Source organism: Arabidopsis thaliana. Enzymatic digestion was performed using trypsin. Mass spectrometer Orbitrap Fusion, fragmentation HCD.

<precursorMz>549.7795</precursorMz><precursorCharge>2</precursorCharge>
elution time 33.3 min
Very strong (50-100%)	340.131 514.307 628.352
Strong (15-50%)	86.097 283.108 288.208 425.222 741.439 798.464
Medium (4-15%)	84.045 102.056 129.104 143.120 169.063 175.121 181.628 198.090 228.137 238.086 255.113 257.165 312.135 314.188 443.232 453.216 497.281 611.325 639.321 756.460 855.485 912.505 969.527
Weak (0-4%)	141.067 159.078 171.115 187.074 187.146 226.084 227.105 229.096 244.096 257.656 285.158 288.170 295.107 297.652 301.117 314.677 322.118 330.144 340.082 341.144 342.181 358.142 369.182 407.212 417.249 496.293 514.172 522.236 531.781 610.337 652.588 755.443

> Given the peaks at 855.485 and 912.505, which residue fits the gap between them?
The two peaks differ by 57.020; this matches glycine (G), residue mass 57.021.

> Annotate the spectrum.
175.12 → y1 +R
288.21 → y2 +I
417.25 → y3 +E
514.31 → y4 +P
628.35 → y5 +N
314.68 → y5 2+
741.44 → y6 +I
798.46 → y7 +G
855.49 → y8 +G
912.51 → y9 +G
969.53 → y10 +G
187.07 → b2 +EG
244.10 → b3 +G
301.12 → b4 +G
358.14 → b5 +G
496.29 → y4-H2O
497.28 → y4-NH3
610.34 → y5-H2O
611.33 → y5-NH3
169.06 → b2-H2O
226.08 → b3-H2O
283.11 → b4-H2O
340.13 → b5-H2O
453.22 → b6-H2O
102.06 → a1
159.08 → a2
330.14 → a5
143.12 → internal GI-CO
171.12 → internal GI
227.11 → internal PE
228.14 → internal IN
229.10 → internal GGGG
285.16 → internal GIN
342.18 → internal GGIN
84.05 → imm. E-H2O
86.10 → imm. L/I

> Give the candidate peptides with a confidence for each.
EGGGGINPEIR [0.99]

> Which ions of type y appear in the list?
y1, y2, y3, y4, y5, y6, y7, y8, y9 and y10.

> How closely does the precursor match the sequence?
Theory gives m/z 549.7805; the error is then -1.9 ppm.

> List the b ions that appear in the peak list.
b2, b3, b4 and b5.